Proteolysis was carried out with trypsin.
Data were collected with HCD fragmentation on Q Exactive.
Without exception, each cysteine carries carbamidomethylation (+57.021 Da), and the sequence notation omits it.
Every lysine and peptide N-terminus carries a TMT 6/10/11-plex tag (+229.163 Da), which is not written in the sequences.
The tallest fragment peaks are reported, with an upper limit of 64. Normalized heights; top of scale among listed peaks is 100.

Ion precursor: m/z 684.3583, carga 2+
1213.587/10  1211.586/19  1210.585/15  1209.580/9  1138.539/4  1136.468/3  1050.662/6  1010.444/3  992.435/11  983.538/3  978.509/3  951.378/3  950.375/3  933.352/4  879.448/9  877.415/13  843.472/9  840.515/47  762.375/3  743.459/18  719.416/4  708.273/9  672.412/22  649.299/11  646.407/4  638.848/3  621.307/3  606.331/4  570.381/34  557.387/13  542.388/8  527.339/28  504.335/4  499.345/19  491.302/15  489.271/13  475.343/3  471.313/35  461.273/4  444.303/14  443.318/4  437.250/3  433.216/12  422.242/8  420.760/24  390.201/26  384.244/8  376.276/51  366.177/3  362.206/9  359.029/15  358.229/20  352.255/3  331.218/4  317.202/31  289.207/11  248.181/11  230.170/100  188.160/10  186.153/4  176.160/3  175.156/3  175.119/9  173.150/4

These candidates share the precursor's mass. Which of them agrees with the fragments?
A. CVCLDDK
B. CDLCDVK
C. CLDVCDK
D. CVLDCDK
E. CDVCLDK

A, CVCLDDK. A count of matched b and y ions gives 12 for A, 5 for B, 7 for C, 8 for D and 6 for E.

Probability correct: 99%
Assigned peaks:
  230.170 cleaved tag
  362.206 a1
  376.276 y1
  390.201 b1
  461.273 a2
  489.271 b2
  491.302 y2
  606.331 y3
  621.307 a3
  649.299 b3
  719.416 y4
  762.375 b4
  877.415 b5
  879.448 y5
  978.509 y6
  992.435 b6